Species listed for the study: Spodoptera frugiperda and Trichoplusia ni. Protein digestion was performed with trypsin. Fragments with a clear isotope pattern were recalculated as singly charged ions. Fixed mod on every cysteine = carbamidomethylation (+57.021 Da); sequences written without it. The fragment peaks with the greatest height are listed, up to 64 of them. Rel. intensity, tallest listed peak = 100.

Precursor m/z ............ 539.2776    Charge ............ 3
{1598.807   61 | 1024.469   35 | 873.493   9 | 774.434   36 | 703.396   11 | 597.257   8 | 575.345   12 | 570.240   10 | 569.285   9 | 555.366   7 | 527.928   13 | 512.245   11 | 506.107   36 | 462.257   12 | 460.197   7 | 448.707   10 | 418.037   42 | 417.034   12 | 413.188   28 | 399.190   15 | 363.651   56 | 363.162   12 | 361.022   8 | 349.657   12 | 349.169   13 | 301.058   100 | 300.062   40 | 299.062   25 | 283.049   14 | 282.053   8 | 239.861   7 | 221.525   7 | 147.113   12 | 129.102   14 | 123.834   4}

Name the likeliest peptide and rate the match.
  QPDHHQVAQLLSDK - 99%

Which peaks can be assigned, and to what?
{"129.102": "y1-H2O", "147.113": "y1", "349.169": "y3", "363.162": "b6-H2O++", "363.651": "b6-NH3++", "413.188": "b7-NH3++", "448.707": "b8-NH3++", "460.197": "b4-H2O", "462.257": "y4", "512.245": "b9-H2O++", "569.285": "b10-NH3++", "575.345": "y5", "597.257": "b5-H2O", "703.396": "y6", "774.434": "y7", "873.493": "y8", "1024.469": "b9-NH3"}

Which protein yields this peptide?
Sarcolemmal membrane-associated protein isoform X1 (LOC113498501, A0A7E5W147, Trichoplusia ni), residues 251 to 264.